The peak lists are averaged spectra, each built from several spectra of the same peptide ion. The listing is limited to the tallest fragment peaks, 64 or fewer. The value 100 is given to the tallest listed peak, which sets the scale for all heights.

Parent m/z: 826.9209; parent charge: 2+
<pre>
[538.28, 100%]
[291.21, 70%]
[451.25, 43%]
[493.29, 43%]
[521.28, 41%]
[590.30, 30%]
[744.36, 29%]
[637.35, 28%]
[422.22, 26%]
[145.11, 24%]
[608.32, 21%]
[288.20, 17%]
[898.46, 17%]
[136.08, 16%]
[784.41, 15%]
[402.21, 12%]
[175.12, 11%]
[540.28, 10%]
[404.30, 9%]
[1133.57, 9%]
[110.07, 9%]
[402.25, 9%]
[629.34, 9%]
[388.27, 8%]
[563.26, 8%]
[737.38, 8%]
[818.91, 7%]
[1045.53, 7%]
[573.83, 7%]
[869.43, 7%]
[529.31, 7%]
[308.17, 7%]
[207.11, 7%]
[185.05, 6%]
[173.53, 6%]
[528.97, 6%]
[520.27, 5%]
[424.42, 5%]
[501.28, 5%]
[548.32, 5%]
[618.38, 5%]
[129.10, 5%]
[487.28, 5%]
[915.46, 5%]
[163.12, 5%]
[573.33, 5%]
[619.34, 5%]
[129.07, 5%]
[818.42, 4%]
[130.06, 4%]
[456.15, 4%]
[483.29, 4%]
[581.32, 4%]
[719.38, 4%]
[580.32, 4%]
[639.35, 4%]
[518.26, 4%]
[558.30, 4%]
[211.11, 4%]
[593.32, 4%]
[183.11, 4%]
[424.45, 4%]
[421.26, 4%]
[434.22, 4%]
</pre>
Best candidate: (itraq4)-YNVSFNFVSC(cam)K(itraq4)
Reliability: 99%
Also possible: none
Modified residues: an iTRAQ 4-plex tag on the N-terminus, carbamidomethylation on C10 and an iTRAQ 4-plex tag on K11 | Formula: C70[13C]6H113N17[15N]2O20S | Theoretical neutral mass: 1651.8272 Da | Share of listed intensity explained: 64% | Backbone bonds with an ion: 10 of 10
Peaks accounted for:
Y immonium	136.08
whole tag	145.11
y1	291.21
b1	308.17
b2	422.22
y2-NH3	434.22
y2	451.25
a3	493.29
y3-H2O	520.27
b3	521.28
y3	538.28
a4	580.32
b4-H2O	590.30
b4	608.32
y4-H2O	619.34
y4	637.35
b5-H2O	737.38
y5	784.41
b6	869.43
y6	898.46
y7	1045.53

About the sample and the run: Species of origin: Plasmodium falciparum. MS/MS fragmentation: HCD.